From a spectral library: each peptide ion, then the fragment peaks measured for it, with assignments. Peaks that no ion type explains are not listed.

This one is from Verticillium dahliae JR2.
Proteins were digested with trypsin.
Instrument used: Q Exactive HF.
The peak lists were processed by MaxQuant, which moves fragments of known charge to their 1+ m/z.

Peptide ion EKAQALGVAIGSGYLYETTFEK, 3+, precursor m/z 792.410
171.113 ... 11 internal LG
185.129 ... 5 internal AL
228.134 ... 8 internal GVA
240.136 ... 9 b2-18
242.151 ... 10 internal ALG
258.146 ... 12 b2
276.155 ... 13 y2
284.196 ... 16 internal VAI
293.113 ... 12 internal YE
308.127 ... 6 internal SGY
334.178 ... 4 internal GYL
341.221 ... 5 internal ALGV
423.225 ... 14 y3
510.269 ... 4 b5-18
524.274 ... 16 y4
528.276 ... 5 b5
625.320 ... 31 y5
641.362 ... 10 b6
680.373 ... 5 b7-18
698.384 ... 11 b7
736.359 ... 10 y6-18
754.363 ... 37 y6
797.455 ... 28 b8
850.478 ... 19 b9-18
868.489 ... 43 b9
917.426 ... 100 y7
981.572 ... 8 b10
1030.509 ... 53 y8
1193.568 ... 12 y9
1250.594 ... 27 y10
1394.647 ... 49 y12
Chance of being right: 99%